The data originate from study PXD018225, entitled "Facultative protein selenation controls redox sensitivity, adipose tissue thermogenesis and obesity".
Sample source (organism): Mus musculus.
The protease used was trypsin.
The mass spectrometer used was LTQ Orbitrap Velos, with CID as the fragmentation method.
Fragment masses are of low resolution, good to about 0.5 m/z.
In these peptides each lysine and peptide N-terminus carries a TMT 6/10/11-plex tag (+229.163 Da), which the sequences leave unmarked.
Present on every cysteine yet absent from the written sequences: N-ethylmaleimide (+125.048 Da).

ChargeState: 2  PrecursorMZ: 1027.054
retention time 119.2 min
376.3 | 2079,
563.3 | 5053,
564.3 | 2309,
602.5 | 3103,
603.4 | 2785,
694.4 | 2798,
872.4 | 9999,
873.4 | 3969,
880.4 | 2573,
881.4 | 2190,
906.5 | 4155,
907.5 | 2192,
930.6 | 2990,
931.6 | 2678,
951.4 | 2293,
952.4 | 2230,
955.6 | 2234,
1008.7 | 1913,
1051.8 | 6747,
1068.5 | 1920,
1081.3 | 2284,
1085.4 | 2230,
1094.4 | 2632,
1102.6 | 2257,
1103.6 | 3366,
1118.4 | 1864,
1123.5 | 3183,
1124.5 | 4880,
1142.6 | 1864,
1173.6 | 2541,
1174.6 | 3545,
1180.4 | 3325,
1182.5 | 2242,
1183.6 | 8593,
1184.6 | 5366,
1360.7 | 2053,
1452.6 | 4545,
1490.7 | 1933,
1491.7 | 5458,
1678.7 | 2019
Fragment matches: 376.3: y1, 563.3: b3, 564.3: b3 13C, 602.5: y3, 694.4: b4, 880.4: b5, 930.6: y6, 951.4: b6, 1102.6: y8, 1123.5: b8, 1173.6: y9, 1490.7: y11
Possible peptides: {"AFDMWAGDVNDLLK": "99%"}
Modified residues: only the fixed ones
Intensity explained: 25%
Bonds covered: 7 of 13
Measured neutral mass: 2052.093 Da
Residues the ladder does not order: A1-D3, G7-D8, V9-D11